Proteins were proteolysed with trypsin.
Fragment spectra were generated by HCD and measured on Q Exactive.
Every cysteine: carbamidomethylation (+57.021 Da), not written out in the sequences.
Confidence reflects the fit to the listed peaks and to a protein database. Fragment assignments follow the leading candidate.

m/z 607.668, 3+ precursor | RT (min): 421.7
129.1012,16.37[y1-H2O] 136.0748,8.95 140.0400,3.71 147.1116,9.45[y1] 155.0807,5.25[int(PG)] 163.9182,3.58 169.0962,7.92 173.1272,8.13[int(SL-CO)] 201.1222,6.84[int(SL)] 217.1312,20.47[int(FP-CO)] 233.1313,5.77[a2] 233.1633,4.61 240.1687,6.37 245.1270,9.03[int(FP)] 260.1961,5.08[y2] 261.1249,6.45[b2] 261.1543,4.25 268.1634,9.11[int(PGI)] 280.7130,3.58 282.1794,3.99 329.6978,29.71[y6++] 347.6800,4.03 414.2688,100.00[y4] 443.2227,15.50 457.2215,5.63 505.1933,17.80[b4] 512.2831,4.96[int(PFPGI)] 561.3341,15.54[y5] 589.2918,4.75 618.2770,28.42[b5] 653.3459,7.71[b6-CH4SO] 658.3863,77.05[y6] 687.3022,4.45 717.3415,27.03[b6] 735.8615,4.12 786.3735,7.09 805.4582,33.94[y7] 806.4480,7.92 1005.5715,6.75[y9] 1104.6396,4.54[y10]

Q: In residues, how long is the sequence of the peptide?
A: Residue count: 16.

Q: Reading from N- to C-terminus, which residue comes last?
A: K, lysine.

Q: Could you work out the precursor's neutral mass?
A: M = (m/z − 1.00728) × 3 = 1819.982 Da.

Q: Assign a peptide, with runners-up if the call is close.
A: M[Oxidation]LEDLVVSLFPFPGIK [very strong]

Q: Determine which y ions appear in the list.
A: y1, y2, y4, y5, y6, y7, y9 and y10.

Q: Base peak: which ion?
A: m/z 414.2688 represents y4, namely the last 4 residues (PGIK), charge 1+.